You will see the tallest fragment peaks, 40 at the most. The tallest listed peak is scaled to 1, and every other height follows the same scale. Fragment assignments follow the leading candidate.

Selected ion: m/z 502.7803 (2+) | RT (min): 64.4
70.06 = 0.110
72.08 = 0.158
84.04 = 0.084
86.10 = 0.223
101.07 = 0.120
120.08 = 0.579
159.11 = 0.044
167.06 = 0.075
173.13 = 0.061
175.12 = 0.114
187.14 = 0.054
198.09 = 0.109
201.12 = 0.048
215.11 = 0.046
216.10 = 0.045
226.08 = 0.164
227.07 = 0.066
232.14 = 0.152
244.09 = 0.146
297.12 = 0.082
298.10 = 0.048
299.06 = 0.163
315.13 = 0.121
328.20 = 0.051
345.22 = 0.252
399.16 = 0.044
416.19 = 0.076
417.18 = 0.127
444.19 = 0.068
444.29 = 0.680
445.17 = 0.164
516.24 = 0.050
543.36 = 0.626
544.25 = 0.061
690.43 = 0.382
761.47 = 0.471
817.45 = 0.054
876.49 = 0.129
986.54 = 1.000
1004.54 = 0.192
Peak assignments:
  175.12 y1 +R
  232.14 y2 +G
  345.22 y3 +I
  444.29 y4 +V
  543.36 y5 +V
  690.43 y6 +F
  761.47 y7 +A
  876.49 y8 +D
  244.09 b2 +QD
  315.13 b3 +A
  215.11 y2-NH3
  328.20 y3-NH3
  226.08 b2-H2O
  227.07 b2-NH3
  297.12 b3-H2O
  298.10 b3-NH3
  444.19 b4-H2O
  445.17 b4-NH3
  101.07 a1
  216.10 a2
  72.08 imm(V)
  84.04 imm(Q-NH3)
  86.10 imm(L/I)
  120.08 imm(F)
Leading candidate: QDAFVVIGR
Confidence: 99%
Molecular formula: C45H73N13O13; Theoretical neutral mass: 1003.5451 Da; Explained intensity: 69%; Cleavages seen: 8 of 8; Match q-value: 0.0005; Organism: Homo sapiens; Observed mass: 1003.546 Da

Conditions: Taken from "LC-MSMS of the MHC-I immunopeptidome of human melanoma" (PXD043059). The sample analysed here came from Homo sapiens. The samples were not digested with a protease. Instrument of acquisition: orbitrap.